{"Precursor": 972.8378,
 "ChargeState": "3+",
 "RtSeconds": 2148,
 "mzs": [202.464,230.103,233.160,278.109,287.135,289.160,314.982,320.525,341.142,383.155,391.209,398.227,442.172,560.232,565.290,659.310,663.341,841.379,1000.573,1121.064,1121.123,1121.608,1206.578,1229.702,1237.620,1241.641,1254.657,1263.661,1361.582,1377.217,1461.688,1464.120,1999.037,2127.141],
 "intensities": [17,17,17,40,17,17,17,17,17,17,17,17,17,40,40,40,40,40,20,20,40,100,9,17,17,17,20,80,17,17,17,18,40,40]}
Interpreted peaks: y10^2 565.290 | y12^2 +PV 663.341 | y18 1999.037 | y19 +Q 2127.141 | y23^2 1263.661 | y25^2 +NI 1377.217 | b2 +YN 278.109 | y23-H2O^2 1254.657 | b5-NH3 560.232 | b6-NH3 659.310 | b13-NH3 1461.688
Candidates, best first:
1. YNIDAVNQFIVNSIPVPPRDFSASPR: probable
Modified residues: none
Explained intensity: 45%
Bond coverage: 7 of 25
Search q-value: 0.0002
Observed mass: 2915.492 Da
Residues the ladder does not order: D4-N7, F9-I14, P15-V16, P17-R26

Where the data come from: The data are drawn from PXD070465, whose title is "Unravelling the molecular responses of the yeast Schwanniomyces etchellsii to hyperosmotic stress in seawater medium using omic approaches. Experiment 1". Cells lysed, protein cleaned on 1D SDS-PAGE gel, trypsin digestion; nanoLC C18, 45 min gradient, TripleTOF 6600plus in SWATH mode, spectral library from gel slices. Sample conditions: organism: Schwanniomyces etchellsii; strain: CECT 11406; material: yeast cells. The protease here was trypsin. Spectra were acquired on TripleTOF 6600+.